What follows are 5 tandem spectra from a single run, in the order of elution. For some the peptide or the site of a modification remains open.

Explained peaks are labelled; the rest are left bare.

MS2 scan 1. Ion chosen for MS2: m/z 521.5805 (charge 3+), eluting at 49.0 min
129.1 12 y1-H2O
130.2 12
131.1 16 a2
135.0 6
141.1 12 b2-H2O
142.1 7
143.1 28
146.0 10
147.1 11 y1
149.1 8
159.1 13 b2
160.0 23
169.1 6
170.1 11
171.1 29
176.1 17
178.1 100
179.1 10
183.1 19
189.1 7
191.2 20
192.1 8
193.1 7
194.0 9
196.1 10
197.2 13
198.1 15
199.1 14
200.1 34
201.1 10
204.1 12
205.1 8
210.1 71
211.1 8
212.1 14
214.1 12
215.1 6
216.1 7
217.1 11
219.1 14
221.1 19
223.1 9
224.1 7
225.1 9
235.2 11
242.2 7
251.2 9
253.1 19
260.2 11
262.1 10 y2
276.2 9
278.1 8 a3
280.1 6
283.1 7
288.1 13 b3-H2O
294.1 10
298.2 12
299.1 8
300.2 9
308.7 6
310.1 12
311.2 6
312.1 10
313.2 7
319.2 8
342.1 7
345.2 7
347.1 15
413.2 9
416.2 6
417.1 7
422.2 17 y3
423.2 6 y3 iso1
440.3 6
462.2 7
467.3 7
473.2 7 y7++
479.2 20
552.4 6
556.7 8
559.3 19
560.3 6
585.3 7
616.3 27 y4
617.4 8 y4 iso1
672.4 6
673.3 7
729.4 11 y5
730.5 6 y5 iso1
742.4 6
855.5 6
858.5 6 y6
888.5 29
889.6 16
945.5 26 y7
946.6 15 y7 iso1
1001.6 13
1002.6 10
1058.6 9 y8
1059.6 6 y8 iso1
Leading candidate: GTFAQLSELH[+57.0215]C[+57.0215]DK, outside chance, 20% or GTFAQLSELHC[+57.0215]D[+57.0215]K, outside chance, 10% or GTFAQLSE[+57.0215]LHC[+57.0215]DK, outside chance, 10%
Localization is not certain.
Precursor neutral mass: 1561.720 Da

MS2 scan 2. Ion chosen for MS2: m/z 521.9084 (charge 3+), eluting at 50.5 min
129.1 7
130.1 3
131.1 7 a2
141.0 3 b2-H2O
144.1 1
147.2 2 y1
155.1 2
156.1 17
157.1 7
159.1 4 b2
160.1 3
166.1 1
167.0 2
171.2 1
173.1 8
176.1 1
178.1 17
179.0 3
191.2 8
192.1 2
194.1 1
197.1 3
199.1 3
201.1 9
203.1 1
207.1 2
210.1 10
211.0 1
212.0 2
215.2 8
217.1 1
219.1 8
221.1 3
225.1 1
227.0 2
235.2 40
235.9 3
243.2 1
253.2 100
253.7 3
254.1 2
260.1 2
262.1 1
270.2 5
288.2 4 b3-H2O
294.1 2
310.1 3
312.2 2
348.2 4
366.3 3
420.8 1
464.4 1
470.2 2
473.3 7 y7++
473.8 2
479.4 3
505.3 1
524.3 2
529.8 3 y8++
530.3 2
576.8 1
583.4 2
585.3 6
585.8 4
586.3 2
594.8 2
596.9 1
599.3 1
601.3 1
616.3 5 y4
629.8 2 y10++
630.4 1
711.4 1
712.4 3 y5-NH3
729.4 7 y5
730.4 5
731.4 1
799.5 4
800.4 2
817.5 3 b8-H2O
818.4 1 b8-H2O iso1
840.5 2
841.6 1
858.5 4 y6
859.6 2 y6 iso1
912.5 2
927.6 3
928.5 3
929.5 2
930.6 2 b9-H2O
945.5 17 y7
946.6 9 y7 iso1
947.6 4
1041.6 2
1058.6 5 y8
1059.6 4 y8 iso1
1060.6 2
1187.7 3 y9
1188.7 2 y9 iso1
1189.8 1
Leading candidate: GTFAELSELH[+57.0215]C[+57.0215]DK, favoured, 65% or GTFAELSELHC[+57.0215]D[+57.0215]K, outside chance, 10%
Localization is not certain.
Precursor neutral mass: 1562.703 Da

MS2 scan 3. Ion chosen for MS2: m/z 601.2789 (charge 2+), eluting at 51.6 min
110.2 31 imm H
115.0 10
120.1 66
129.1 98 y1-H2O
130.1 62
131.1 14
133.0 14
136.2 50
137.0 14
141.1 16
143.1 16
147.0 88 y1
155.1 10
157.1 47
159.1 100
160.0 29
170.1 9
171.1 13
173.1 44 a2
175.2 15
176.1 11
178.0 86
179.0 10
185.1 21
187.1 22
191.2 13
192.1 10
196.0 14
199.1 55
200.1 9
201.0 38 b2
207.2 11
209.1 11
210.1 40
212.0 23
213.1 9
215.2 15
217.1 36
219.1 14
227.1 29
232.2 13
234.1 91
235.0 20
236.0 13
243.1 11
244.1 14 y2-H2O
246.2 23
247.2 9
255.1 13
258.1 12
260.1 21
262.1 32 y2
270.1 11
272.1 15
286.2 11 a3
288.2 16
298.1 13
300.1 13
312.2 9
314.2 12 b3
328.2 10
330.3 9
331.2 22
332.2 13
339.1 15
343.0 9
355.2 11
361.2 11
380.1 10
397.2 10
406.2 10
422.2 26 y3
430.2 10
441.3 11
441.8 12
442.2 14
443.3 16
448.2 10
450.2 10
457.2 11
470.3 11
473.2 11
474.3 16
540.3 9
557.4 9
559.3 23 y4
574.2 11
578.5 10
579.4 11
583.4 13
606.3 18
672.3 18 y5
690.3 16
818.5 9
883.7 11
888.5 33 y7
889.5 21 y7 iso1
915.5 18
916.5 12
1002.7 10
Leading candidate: AELSELHC[+57.0215]DK, secure, 99%
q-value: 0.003
Precursor neutral mass: 1200.543 Da

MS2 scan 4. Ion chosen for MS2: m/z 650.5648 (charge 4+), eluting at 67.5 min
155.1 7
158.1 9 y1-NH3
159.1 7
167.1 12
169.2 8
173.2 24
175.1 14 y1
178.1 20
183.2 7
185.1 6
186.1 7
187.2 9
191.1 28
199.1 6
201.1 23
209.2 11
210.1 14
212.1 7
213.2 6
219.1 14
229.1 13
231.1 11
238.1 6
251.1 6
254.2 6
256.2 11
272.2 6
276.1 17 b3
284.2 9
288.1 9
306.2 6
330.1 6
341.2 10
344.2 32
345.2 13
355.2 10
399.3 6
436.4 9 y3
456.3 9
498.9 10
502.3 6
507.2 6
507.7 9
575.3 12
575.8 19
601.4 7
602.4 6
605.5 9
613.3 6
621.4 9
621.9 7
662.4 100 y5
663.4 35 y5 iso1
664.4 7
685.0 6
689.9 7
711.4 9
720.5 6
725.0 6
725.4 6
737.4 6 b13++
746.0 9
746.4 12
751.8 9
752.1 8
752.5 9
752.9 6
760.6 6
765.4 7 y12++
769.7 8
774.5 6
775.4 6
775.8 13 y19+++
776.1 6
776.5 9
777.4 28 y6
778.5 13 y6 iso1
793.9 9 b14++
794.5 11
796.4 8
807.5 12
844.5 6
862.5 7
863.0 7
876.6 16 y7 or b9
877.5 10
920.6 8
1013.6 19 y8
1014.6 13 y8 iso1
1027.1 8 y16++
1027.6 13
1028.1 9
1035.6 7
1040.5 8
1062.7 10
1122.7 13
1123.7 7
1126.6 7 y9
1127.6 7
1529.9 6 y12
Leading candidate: GAFASLSELH[+57.0215]C[+57.0215]DKLHVDPENFR, uncertain, 50% or GTFANLSELHC[+57.0215]DKLHVDPENFR, outside chance, 10% or [+57.0215]-GAFASLSELHC[+57.0215]DKLHVDPENFR, outside chance, 5%
Precursor neutral mass: 2598.230 Da

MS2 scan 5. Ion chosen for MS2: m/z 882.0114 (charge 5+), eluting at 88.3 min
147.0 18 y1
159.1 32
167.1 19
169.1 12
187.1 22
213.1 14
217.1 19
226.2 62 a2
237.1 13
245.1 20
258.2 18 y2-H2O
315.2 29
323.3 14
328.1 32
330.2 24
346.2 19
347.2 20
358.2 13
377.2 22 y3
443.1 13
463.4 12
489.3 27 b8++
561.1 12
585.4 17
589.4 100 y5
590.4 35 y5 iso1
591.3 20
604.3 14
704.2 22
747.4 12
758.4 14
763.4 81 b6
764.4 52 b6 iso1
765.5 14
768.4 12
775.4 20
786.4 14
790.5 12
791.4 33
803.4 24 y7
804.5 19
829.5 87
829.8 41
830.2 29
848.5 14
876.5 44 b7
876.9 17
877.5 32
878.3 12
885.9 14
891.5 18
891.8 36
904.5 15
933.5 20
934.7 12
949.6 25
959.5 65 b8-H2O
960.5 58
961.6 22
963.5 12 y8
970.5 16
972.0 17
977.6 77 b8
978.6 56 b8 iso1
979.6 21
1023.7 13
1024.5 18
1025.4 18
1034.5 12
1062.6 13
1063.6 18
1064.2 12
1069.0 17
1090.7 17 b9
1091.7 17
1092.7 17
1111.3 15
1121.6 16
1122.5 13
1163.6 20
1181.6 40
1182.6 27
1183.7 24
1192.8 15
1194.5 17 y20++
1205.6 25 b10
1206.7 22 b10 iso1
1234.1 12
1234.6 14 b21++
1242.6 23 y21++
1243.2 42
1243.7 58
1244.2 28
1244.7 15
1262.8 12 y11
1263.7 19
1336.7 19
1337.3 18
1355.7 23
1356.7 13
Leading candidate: RPC[+57.0215]FSDLTLDETYVPKPFDGESFTFH[+57.0215]ADIC[+57.0215]TLPDTEK, uncertain, 55% or RPC[+57.0215]FSDLTLDETYVPKPFD[+57.0215]GESFTFHADIC[+57.0215]TLPDTEK, outside chance, 5% or RPC[+57.0215]FSDLTLDETYVPKPFDGE[+57.0215]SFTFHADIC[+57.0215]TLPDTEK, outside chance, 5%
Localization is not certain.
Precursor neutral mass: 4405.021 Da

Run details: The peptides result from digestion with trypsin. Tandem mass spectra were obtained by HCD. Expect fragment mass errors of up to 0.5 m/z.